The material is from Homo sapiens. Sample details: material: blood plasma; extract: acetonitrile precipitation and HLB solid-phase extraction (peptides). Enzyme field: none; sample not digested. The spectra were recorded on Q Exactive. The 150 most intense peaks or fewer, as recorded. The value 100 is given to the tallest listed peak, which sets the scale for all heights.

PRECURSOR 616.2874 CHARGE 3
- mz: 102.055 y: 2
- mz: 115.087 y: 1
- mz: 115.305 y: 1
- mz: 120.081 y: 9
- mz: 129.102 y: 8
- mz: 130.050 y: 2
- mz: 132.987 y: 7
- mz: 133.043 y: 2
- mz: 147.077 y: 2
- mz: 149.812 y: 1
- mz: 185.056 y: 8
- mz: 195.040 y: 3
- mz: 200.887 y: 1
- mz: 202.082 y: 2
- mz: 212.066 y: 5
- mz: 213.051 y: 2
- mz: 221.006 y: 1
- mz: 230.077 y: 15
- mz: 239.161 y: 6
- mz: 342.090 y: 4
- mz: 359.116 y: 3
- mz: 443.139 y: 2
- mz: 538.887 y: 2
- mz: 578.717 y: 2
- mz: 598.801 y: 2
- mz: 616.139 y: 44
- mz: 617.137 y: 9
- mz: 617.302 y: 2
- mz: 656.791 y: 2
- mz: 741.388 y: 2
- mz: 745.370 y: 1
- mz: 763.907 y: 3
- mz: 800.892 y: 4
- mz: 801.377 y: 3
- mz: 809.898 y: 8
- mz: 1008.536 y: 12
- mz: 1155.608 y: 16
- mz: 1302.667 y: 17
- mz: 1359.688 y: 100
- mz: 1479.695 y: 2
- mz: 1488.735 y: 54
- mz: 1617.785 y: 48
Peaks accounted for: {"1008.536": "y9", "1155.608": "y10", "1302.667": "y11", "1359.688": "y12", "1488.735": "y13", "1617.785": "y14", "230.077": "b2", "359.116": "b3", "212.066": "b2-H2O", "213.051": "b2-NH3", "342.090": "b3-NH3", "202.082": "a2", "102.055": "Imm-E", "120.081": "Imm-F"}
ID: DNEEGFFSARGHRPLD
Posterior probability: 90%
Formula: C79H115N25O27 | Calculated monoisotopic mass: 1845.8394 Da | Precursor mass error: +0.5 ppm | Share of listed intensity explained: 69% | Bonds covered: 6 of 15 | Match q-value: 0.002 | Source protein: Fibrinogen beta chain (FGB, P02675) | Measured neutral mass: 1845.840 Da | Order not fixed by the main ion series: D1-N2, S8-D16